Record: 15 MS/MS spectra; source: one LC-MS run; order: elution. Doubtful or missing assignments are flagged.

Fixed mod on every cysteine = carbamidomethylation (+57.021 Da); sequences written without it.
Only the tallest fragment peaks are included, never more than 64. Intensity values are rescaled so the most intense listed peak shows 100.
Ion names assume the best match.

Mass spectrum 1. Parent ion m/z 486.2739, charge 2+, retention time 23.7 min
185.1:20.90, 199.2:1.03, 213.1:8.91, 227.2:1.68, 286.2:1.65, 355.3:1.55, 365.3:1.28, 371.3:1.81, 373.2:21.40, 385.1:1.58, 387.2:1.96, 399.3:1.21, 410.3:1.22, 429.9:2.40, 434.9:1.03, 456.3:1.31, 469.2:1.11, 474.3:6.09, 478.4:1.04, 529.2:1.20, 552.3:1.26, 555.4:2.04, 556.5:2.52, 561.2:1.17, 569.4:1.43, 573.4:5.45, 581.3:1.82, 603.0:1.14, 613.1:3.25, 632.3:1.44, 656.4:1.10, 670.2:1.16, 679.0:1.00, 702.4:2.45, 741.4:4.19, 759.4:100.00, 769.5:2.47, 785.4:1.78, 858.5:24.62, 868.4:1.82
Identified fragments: 185.1 = a2+ | 213.1 = b2+ | 373.2 = y3+ | 429.9 = y8++ | 474.3 = y4+ | 555.4 = y5-H2O+ | 573.4 = y5+ | 702.4 = y6+ | 741.4 = y7-H2O+ | 759.4 = y7+ | 858.5 = y8+
Hits:
- IVGEVTPEK | firm
Chemical formula: C43H74N10O15

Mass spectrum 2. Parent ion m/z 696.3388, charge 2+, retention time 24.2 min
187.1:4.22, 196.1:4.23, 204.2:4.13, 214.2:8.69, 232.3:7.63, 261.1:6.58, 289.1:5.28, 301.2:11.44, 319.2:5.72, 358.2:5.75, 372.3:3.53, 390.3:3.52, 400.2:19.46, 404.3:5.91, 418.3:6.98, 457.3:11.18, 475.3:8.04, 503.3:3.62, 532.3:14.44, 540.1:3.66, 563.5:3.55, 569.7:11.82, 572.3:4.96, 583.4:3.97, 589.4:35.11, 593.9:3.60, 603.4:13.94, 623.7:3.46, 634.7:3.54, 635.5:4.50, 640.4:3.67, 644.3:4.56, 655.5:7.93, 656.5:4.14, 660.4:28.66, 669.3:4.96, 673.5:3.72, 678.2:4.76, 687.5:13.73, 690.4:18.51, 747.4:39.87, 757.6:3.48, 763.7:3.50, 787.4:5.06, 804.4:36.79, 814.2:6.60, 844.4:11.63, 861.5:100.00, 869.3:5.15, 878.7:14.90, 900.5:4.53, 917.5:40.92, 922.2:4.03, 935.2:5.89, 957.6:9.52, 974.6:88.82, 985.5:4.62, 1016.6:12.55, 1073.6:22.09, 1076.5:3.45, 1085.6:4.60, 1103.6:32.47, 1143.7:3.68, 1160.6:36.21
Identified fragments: nothing assigned
Hits: unidentified

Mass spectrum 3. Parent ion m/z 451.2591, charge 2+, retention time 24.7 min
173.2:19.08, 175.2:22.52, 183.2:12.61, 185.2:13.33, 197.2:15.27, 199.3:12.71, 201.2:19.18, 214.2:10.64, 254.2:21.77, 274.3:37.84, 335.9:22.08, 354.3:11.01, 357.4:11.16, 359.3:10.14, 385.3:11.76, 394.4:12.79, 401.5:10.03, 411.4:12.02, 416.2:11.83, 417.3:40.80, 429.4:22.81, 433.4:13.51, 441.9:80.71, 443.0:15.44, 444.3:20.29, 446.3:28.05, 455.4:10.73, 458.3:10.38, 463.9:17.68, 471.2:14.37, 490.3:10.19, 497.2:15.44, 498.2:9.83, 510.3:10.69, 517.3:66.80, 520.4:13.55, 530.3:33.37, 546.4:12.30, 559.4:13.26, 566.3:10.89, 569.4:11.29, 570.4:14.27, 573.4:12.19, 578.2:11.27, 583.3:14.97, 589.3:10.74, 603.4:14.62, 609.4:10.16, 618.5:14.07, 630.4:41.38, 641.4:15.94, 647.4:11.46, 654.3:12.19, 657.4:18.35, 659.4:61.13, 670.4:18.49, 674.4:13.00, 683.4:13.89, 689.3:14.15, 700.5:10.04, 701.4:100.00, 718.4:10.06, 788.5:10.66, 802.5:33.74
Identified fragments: 173.2 = a2+ | 175.2 = y1+ | 183.2 = b2-H2O+ | 201.2 = b2+ | 254.2 = b3-H2O+ | 274.3 = y2+ | 385.3 = b4+ | 441.9 = prec-H2O++ | 446.3 = y4+ | 517.3 = y5+ | 630.4 = y6+ | 683.4 = y7-H2O+ | 701.4 = y7+ | 802.5 = y8+
Hits:
- VTAIAGDVR | firm
Chemical formula: C38H68N12O13

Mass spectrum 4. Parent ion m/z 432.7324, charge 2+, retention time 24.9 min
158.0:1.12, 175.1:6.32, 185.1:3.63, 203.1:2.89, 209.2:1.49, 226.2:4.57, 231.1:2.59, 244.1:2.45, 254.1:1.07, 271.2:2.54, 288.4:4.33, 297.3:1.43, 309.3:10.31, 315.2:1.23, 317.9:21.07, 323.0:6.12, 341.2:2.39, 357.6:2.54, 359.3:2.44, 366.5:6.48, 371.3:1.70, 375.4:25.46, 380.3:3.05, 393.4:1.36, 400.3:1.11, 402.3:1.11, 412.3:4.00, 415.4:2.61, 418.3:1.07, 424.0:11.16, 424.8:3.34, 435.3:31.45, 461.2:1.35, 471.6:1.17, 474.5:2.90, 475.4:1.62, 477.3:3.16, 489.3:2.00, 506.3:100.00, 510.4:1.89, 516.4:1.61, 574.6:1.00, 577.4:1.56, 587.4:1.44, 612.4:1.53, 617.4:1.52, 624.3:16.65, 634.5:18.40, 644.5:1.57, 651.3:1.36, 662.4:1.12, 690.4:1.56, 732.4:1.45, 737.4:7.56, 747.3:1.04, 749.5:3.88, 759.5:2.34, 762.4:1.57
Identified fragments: 175.1 = y1+ | 203.1 = a2+ | 231.1 = b2+ | 271.2 = y2-NH3+ | 288.4 = y2+ | 317.9 = y5++ | 341.2 = b3-H2O+ | 375.4 = y6++ | 412.3 = b4-H2O+ | 424.0 = prec-H2O++ | 435.3 = y3+ | 506.3 = y4+ | 634.5 = y5+ | 749.5 = y6+
Hits:
- DDKAFLR | good
Chemical formula: C38H61N11O12

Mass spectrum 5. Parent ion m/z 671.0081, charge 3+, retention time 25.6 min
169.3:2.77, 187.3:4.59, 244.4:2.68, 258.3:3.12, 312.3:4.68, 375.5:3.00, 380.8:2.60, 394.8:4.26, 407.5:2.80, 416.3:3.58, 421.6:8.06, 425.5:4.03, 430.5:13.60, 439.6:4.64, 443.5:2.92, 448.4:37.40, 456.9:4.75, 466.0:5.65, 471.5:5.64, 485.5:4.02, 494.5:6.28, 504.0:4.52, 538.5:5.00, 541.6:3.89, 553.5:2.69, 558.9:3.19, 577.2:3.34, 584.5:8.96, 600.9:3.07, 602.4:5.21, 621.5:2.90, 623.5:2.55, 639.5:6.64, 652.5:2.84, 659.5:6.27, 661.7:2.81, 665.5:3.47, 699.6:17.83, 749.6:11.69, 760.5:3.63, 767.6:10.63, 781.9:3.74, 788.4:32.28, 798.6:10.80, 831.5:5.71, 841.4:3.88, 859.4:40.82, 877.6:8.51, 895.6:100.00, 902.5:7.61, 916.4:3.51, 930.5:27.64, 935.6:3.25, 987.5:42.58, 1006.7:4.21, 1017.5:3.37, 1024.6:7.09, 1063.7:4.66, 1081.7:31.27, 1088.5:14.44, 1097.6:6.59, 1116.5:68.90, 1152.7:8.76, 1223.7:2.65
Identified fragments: nothing assigned
Hits: not identified

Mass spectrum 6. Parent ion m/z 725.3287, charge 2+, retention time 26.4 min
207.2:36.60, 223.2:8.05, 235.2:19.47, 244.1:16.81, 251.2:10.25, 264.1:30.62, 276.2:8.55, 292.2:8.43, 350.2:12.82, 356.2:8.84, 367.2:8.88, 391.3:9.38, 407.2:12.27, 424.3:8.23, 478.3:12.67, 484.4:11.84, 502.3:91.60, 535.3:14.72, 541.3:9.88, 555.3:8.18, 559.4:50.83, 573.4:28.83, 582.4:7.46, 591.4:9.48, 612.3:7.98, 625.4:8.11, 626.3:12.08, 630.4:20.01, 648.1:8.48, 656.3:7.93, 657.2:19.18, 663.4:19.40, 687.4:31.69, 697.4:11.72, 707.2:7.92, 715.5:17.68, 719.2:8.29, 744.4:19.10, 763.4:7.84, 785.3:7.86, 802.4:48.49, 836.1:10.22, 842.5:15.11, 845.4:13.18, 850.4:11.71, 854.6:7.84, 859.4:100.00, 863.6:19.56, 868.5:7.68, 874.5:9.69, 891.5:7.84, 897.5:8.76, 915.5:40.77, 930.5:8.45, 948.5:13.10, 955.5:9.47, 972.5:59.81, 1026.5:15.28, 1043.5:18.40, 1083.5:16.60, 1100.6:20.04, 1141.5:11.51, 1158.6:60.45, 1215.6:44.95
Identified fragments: nothing assigned
Hits: none found

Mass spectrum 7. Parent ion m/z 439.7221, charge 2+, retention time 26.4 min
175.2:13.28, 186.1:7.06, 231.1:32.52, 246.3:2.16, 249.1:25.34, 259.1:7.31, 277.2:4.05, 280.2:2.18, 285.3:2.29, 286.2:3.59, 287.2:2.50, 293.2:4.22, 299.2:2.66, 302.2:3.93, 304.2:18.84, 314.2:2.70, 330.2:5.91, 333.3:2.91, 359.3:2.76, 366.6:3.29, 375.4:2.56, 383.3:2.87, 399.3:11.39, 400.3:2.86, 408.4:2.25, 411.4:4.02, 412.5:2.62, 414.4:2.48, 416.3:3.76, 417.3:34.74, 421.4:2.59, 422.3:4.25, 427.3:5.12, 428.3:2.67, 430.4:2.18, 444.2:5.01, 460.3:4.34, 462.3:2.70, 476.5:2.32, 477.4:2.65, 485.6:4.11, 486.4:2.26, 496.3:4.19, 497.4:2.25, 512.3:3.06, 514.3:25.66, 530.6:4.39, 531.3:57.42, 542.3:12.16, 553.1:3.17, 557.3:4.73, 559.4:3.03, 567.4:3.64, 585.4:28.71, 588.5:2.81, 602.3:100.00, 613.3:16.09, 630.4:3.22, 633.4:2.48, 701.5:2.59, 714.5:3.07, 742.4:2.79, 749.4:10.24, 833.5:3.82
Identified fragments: 175.2 = y1+ | 249.1 = a2+ | 259.1 = b2-H2O+ | 277.2 = b2+ | 286.2 = y2-H2O+ | 304.2 = y2+ | 330.2 = b3-H2O+ | 399.3 = y3-H2O+ | 417.3 = y3+ | 444.2 = b4-H2O+ | 462.3 = b4+ | 514.3 = y4-NH3+ | 531.3 = y4+ | 557.3 = b5-H2O+ | 585.4 = y5-NH3+ | 602.3 = y5+ | 749.4 = y6+
Hits:
- EFANLER | good
Chemical formula: C38H59N11O13

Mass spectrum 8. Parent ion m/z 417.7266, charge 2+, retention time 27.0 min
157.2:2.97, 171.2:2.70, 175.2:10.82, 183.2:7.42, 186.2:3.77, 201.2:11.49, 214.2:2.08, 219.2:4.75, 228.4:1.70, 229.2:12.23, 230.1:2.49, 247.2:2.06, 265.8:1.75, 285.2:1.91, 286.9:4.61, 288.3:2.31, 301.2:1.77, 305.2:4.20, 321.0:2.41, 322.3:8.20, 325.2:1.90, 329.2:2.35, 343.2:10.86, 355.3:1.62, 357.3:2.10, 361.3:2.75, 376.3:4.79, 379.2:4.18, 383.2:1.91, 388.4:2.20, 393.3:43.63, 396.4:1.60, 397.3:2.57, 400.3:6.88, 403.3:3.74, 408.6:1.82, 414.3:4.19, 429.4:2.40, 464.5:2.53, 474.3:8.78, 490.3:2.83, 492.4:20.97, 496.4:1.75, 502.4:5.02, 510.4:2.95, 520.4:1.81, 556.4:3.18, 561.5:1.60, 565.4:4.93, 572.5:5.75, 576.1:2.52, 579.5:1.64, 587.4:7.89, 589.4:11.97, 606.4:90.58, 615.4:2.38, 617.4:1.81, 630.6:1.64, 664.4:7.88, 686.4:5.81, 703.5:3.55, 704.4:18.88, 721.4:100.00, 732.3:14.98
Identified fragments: 157.2 = y1-H2O+ | 175.2 = y1+ | 201.2 = a2+ | 229.2 = b2+ | 305.2 = y2-NH3+ | 322.3 = y2+ | 343.2 = b3+ | 376.3 = y3-NH3+ | 393.3 = y3+ | 414.3 = a4+ | 474.3 = y4-H2O+ | 492.4 = y4+ | 589.4 = y5-NH3+ | 606.4 = y5+ | 703.5 = y6-H2O+ | 704.4 = y6-NH3+ | 721.4 = y6+
Hits:
- LDNVAFR | firm
Chemical formula: C37H59N11O11

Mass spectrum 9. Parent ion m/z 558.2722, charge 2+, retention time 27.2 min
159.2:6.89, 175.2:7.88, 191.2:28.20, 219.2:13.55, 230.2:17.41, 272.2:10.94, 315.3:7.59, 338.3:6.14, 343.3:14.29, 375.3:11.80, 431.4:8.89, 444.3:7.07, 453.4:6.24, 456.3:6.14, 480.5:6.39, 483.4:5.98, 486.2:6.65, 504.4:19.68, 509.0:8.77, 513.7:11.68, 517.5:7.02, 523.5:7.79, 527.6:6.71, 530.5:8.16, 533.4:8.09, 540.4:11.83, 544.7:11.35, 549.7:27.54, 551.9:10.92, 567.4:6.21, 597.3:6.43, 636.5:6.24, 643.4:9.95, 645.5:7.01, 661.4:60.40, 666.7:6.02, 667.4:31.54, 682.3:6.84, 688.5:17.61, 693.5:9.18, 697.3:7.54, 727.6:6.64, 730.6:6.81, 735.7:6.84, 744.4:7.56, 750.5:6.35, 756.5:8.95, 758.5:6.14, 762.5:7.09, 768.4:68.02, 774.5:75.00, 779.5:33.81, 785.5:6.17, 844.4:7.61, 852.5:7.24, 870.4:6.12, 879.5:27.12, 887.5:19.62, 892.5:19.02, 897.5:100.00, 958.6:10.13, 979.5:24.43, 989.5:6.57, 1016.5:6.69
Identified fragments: 175.2 = y1+ | 191.2 = a2+ | 219.2 = b2+ | 375.3 = y3+ | 486.2 = y4-H2O+ | 504.4 = y4+ | 667.4 = y5+ | 750.5 = y6-H2O+ | 768.4 = y6+ | 879.5 = y7-H2O+ | 897.5 = y7+
Hits:
- AFETYETVR | good
Chemical formula: C50H74N12O17

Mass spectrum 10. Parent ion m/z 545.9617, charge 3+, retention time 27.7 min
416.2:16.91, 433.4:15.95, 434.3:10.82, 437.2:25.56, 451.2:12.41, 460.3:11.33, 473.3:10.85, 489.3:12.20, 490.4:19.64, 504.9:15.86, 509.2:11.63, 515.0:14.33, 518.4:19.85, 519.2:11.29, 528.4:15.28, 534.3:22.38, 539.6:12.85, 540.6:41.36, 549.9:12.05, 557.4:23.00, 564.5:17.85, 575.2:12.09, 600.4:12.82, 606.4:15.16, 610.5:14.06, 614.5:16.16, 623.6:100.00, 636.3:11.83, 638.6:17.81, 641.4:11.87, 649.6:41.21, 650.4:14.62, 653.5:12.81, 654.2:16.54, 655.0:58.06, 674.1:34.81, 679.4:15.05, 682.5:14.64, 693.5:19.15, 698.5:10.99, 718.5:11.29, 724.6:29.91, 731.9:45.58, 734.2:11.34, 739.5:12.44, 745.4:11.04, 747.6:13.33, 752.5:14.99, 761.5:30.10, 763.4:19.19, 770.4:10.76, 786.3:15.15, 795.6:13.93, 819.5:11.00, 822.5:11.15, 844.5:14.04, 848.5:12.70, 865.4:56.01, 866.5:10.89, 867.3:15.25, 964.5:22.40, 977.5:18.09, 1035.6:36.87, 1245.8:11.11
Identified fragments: 433.4 = y7++ | 518.4 = y9++ | 575.2 = y10++ | 623.6 = y11++ | 674.1 = y12++ | 679.4 = y5+ | 724.6 = y13++ | 745.4 = b14++ | 865.4 = y7+ | 866.5 = y7+ isotope | 964.5 = y8+ | 1035.6 = y9+ | 1245.8 = y11+
Hits:
- STTTPIAVGENVYRK | firm
Chemical formula: C71H118N20O24

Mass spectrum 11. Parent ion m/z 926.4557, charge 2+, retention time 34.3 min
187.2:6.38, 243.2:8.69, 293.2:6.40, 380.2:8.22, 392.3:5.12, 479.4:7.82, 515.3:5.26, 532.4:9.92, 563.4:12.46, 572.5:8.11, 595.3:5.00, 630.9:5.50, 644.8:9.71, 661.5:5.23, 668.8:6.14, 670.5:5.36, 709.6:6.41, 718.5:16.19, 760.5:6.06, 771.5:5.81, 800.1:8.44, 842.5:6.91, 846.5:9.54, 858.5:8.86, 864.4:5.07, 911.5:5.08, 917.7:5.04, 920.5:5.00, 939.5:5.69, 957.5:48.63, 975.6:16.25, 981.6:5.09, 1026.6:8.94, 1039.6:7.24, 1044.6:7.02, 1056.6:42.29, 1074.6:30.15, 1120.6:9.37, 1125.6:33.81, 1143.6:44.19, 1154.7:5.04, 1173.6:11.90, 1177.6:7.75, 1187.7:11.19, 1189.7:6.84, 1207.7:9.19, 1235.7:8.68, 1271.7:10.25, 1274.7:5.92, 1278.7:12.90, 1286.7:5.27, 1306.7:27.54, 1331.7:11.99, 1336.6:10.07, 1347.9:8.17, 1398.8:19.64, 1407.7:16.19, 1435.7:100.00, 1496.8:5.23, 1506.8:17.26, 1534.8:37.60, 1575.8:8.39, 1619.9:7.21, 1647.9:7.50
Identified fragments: 187.2 = y2-H2O+ | 479.4 = b9++ | 572.5 = b11++ | 718.5 = b13++ | 771.5 = b7+ | 842.5 = b8+ | 917.7 = prec-H2O++ | 939.5 = b9-H2O+ | 957.5 = b9+ | 1039.6 = b10-NH3+ | 1056.6 = b10+ | 1125.6 = b11-H2O+ | 1143.6 = b11+ | 1278.7 = a12+ | 1306.7 = b12+ | 1407.7 = a13+ | 1435.7 = b13+ | 1506.8 = a14+ | 1534.8 = b14+ | 1619.9 = a15+ | 1647.9 = b15+
Hits:
- VTDALRDADVSYEVLEG | good
Chemical formula: C79H126N20O31

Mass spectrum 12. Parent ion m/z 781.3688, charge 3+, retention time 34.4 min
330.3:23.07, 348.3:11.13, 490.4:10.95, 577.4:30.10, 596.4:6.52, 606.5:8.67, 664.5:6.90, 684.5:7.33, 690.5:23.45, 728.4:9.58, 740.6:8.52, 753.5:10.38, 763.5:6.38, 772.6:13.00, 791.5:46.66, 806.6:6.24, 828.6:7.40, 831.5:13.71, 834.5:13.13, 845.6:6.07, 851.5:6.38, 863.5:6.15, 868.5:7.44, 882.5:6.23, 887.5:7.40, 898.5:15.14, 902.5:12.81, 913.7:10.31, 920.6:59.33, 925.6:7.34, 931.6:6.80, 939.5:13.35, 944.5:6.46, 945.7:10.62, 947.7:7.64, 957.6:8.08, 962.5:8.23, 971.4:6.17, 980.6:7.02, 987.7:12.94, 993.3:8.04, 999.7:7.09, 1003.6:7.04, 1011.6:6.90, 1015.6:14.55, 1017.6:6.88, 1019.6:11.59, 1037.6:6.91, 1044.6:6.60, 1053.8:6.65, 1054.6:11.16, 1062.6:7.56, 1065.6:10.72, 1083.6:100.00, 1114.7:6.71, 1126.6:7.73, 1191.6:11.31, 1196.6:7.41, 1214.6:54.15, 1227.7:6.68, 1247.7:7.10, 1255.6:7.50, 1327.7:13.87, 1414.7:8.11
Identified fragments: nothing assigned
Hits: none found

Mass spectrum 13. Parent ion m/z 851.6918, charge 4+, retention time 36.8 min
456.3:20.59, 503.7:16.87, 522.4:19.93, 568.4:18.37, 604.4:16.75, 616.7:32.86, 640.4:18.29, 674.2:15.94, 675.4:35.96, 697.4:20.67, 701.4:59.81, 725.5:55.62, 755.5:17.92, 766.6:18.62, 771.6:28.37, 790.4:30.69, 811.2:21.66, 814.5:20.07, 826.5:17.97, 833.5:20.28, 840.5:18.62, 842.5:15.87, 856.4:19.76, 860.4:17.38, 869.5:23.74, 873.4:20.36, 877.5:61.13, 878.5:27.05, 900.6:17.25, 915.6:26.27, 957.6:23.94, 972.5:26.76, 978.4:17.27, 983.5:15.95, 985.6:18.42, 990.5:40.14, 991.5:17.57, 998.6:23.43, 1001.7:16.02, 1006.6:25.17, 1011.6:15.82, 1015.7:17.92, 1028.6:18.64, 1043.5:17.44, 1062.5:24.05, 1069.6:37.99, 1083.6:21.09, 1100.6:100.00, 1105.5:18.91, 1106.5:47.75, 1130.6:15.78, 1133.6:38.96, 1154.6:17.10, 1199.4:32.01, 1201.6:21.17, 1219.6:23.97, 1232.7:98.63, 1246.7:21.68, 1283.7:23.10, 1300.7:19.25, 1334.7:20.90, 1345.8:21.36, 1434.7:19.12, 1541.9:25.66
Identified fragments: 456.3 = y4+ | 568.4 = a6+ or y10++ | 640.4 = y6+ | 697.4 = a7+ | 725.5 = b7+ | 755.5 = y7+ | 771.6 = y14++ | 869.5 = y8+ | 900.6 = y16++ | 985.6 = b9+ | 1006.6 = y9+ | 1083.6 = b10-NH3+ or y29+++ | 1100.6 = b10+ | 1199.4 = b21++ | 1232.7 = y11+ | 1345.8 = y12+ | 1541.9 = y14+
Hits:
- RLAAALEPYDPM[+15.9949]FIEEPVLPEHNDALPAIR | firm
Chemical formula: C154H239N39O46S

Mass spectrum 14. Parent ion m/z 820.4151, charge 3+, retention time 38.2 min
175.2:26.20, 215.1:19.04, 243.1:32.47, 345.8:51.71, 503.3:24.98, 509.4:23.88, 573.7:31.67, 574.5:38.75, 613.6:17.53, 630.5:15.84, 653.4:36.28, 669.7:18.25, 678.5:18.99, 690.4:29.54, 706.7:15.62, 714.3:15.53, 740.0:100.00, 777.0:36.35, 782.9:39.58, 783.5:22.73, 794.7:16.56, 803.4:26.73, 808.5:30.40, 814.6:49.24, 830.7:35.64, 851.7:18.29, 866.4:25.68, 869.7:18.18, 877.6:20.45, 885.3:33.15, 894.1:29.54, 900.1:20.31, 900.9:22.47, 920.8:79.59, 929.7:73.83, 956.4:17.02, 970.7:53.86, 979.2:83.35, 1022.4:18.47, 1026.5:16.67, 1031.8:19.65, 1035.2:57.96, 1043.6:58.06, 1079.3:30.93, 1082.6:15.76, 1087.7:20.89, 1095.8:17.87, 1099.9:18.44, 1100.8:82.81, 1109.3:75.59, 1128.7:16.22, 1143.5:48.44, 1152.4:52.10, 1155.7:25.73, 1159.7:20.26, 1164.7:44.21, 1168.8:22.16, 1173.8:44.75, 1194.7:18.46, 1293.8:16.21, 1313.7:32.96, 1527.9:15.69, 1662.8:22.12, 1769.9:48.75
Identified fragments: 175.2 = y1+ | 215.1 = a2+ | 243.1 = b2+ | 345.8 = y5++ | 503.3 = b4+ | 509.4 = y8++ | 653.4 = y17+++ | 690.4 = y5+ | 740.0 = y19+++ | 782.9 = y20+++ | 783.5 = b7-H2O+ | 794.7 = y13++ | 814.6 = prec-H2O+++ | 885.3 = b16++ or y15-H2O++ | 894.1 = y15++ | 929.7 = y16++ or b9+ | 979.2 = y17++ | 1043.6 = y18++ | 1109.3 = y19++ | 1128.7 = y9-H2O+ | 1143.5 = b20++ | 1173.8 = y20++ | 1313.7 = b12+ | 1769.9 = b16+
Hits:
- IEMEVAQAGRLDEVLDEMVRR | good
Chemical formula: C102H175N31O35S2

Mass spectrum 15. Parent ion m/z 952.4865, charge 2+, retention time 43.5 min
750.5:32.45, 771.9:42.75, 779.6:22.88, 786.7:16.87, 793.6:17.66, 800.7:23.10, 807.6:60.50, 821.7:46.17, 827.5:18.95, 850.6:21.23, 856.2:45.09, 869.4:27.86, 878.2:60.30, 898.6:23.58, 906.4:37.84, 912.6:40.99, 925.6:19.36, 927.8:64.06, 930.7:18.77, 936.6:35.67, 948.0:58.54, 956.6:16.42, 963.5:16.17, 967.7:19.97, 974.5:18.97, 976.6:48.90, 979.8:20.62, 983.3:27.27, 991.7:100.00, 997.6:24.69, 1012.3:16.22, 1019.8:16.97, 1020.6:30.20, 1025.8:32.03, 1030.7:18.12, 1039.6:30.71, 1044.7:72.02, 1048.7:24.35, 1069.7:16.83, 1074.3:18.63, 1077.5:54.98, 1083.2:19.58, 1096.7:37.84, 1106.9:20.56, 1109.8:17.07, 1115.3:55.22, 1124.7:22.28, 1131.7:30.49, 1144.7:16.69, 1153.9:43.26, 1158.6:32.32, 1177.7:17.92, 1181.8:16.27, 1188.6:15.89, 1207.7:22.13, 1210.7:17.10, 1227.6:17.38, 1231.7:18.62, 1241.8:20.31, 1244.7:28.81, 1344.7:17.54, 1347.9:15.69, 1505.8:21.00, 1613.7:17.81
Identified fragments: nothing assigned
Hits: unidentified

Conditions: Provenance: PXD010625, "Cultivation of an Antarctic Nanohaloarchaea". Recorded for this sample: run type: fraction series; organism: Candidatus Nanohaloarchaeum antarcticus with Halorubrum lacusprofundi (enrichment co-culture); material: cells (whole cell protein extract); extract: SDS-PAGE gel slice, in-gel trypsin digest; fraction: gel slice below 52 kDa. Digestion was done with trypsin. Data acquired on Orbitrap Fusion Lumos. Expect fragment mass errors of up to 0.5 m/z.